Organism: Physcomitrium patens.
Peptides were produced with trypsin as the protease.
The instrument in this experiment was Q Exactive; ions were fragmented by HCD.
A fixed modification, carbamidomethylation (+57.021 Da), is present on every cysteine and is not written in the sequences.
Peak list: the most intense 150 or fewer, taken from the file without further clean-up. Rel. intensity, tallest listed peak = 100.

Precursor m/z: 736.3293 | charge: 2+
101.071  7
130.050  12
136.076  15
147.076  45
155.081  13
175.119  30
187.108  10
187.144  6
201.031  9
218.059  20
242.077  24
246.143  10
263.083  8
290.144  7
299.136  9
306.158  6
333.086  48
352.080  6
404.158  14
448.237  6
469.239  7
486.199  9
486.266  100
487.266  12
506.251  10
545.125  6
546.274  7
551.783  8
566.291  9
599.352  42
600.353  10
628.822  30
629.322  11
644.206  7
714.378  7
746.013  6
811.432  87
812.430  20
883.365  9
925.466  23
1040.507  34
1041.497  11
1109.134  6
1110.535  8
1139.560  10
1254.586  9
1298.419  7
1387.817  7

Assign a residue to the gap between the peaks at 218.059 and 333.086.
gap=115.027; residue=aspartate (D); residue mass=115.027

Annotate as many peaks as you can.
175.119 is y1 +R, 290.144 is y2 +D, 486.266 is y4 +PV, 599.352 is y5 +I, 714.378 is y6 +D, 811.432 is y7 +P, 925.466 is y8 +N, 1040.507 is y9 +D, 1139.560 is y10 +V, 1254.586 is y11 +D, 218.059 is b2 +GC, 333.086 is b3 +D, 469.239 is y4-17, 644.206 is b6-17, 487.266 is y4 M+1, 600.353 is y5 M+1, 812.430 is y7 M+1

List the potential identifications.
GCDVDNPDIPVDR (confidence 99%)